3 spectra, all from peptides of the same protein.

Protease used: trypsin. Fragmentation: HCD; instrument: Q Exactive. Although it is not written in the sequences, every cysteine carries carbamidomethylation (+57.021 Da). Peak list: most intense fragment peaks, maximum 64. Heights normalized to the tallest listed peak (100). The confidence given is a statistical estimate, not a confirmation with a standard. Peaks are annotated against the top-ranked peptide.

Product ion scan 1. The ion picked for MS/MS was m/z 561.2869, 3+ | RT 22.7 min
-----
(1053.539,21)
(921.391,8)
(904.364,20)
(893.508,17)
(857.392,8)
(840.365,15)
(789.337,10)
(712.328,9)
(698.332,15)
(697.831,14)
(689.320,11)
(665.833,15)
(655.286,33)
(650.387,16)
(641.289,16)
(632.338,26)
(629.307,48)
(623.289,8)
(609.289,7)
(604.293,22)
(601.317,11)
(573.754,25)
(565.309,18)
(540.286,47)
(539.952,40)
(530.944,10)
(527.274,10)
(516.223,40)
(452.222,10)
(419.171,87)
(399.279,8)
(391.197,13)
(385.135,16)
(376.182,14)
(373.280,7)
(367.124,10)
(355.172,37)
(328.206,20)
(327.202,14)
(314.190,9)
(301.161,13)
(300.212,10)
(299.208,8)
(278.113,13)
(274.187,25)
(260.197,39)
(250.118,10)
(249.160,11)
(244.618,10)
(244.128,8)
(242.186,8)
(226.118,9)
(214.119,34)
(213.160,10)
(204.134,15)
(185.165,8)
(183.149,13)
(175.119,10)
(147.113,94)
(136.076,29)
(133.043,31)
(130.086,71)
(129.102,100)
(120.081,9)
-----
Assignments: y(1)-H2O 129.102 | y(1) 147.113 | b(3) 419.171 | y(1)-NH3 130.086 | b(5) 629.307 | p-CH4SO^3+ M+1 540.286 | p-CH4SO^3+ 539.952 | b(4) 516.223 | y(2) 260.197 | b(3)-CH4SO 355.172 | b(10)^2+ 655.286 | imm(C(cam)) 133.043 | imm(Y) 136.076 | y(10)^2+ 632.338 | b(9)^2+ 573.754 | y(8) 1053.539 | b(7) 904.364 | b(5)-CH4SO 565.309 | y(7) 893.508 | y(5) 650.387 | b(7)-CH4SO 840.365 | int(NYL) 391.197 | int(NY) 278.113 | a(5) 601.317 | b(6) 789.337 | int(NY-CO) 250.118 | y(8)^2+ 527.274 | b(4)-CH4SO 452.222 | y(2)-H2O 242.186 | int(DK) 244.128 | y(3) 373.280
Call: M(+15.99)RDPLCDKNYLLK - very strong

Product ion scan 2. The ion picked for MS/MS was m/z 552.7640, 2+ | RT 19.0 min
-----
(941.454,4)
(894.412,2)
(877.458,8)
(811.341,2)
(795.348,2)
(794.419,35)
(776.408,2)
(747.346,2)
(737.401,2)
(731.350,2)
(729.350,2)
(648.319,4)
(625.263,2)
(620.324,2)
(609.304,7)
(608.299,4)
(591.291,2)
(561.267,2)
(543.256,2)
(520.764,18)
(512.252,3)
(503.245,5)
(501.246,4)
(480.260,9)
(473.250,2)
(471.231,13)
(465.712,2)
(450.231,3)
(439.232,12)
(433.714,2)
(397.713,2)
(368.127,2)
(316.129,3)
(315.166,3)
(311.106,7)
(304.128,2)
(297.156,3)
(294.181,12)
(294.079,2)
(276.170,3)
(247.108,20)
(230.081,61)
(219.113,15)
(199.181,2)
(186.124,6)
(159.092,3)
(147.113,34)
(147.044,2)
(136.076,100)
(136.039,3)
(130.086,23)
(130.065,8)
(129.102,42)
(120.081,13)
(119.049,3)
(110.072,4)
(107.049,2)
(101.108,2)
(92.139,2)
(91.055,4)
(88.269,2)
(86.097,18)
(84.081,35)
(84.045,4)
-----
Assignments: imm(Y) 136.076 | y(1)-H2O 129.102 | y(6) 794.419 | imm(K-NH3) 84.081 | y(1) 147.113 | y(1)-NH3 130.086 | b(2)-CH4SO 247.108 | p-CH4SO^2+ 520.764 | y(7)^2+ 471.231 | imm(F) 120.081 | y(2) 294.181 | y(7)-CH4SO^2+ 439.232 | y(3) 480.260 | y(7)-CH4SO 877.458 | b(2) 311.106 | y(4) 609.304 | int(GK) 186.124 | imm(E-H2O) 84.045 | int(GKEW) 501.246 | y(7) 941.454 | imm(W) 159.092 | int(EW) 316.129 | int(GKE-H2O) 297.156 | y(2)-H2O 276.170 | int(GKE) 315.166 | y(4)-H2O 591.291 | b(7)-CH4SO 894.412 | y(5) 737.401 | b(5)-H2O^2+ 304.128 | b(5) 625.263 | b(5)-CH4SO 561.267 | b(6)-CH4SO 747.346 | y(6)^2+ 397.713 | imm(K) 101.108 | b(6) 811.341 | b(3) 368.127 | y(6)-H2O 776.408
Call: YM(+15.99)GKEWFK - very strong

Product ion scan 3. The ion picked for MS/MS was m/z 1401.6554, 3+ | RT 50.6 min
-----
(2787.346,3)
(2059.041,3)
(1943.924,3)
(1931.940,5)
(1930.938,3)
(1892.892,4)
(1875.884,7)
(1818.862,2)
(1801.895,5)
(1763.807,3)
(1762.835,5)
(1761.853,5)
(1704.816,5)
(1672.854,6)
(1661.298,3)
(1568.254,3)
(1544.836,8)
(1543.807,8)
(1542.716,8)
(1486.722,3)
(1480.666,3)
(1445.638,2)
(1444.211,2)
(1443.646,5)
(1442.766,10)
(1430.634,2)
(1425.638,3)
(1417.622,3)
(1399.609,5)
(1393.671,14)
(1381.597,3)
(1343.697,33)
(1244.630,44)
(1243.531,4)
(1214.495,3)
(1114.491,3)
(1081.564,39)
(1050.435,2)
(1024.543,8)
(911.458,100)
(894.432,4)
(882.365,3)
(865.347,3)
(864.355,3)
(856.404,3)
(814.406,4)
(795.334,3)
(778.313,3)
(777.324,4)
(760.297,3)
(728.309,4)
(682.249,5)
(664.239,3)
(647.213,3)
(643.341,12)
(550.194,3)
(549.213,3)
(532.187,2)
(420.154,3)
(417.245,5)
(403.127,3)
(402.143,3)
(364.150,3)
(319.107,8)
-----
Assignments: y(8) 911.458 | y(11) 1244.630 | y(10) 1081.564 | y(12) 1343.697 | y(24)^2+ 1393.671 | y(5) 643.341 | y(13) 1442.766 | y(9) 1024.543 | y(14) 1543.807 | b(3) 319.107 | y(15) 1672.854 | b(6) 682.249 | y(3) 417.245 | b(12)-H2O 1399.609 | y(16) 1801.895 | y(29)^2+ 1704.816 | y(17) M+1 1931.940 | int(PKEEED) 728.309 | y(8)-NH3 894.432 | y(7) 814.406 | b(7)-H2O 777.324 | y(26)^2+ 1486.722 | b(4) 420.154 | y(17) 1930.938 | b(7)-NH3 778.313 | y(27)^2+ 1568.254 | y(18) 2059.041 | b(7) 795.334 | b(8) 882.365 | b(8)-H2O 864.355 | b(4)-H2O 402.143 | b(8)-NH3 865.347 | y(28)^2+ 1661.298 | b(5)-H2O 549.213 | b(6)-H2O 664.239 | int(TFD) 364.150 | b(5)-NH3 550.194 | b(4)-NH3 403.127 | y(31)^2+ 1818.862 | b(9)-H2O 1050.435 | b(24)^2+ 1430.634
Call: NGM(+15.99)TFDLSWYSVPKEEEDKEEETVVYGIPGNPELER - very strong

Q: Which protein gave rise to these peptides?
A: DUF1911 domain-containing protein (Cthe_2855, A3DJC5, Acetivibrio thermocellus).

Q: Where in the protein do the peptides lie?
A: MRDPLCDKNYLLK (1-13), YMGKEWFK (187-194), NGMTFDLSWYSVPKEEEDKEEETVVYGIPGNPELER (247-282).

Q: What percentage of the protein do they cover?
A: covered=57; length=412 residues; coverage=14%